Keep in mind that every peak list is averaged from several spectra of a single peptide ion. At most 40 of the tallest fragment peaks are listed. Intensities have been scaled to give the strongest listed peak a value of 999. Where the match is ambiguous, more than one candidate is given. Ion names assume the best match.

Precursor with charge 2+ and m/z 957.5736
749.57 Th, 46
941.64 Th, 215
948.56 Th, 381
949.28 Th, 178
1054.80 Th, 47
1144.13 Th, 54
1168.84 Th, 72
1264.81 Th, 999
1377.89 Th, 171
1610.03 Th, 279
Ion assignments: {"y9": 941.64, "y10 +L": 1054.80, "y12 +PL": 1264.81, "y13 +L": 1377.89, "precursor-18(2+)": 948.56}
Match: [iTRAQ8plex]-TMLPLLSELGGIIPR
Assignment confidence: very likely, 90%
Modifications: an iTRAQ 8-plex tag on the N-terminus
Theoretical neutral mass: 1913.1327 Da
Matched intensity: 74%
Backbone bonds with an ion: 4 of 14
Species: Arabidopsis thaliana
Order taken from the database: T1-M2, P4-L5, S7-R15

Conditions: The sample was taken from Arabidopsis thaliana. Method used for fragmentation: CID. MS2 resolution: low (0.5 m/z tolerance).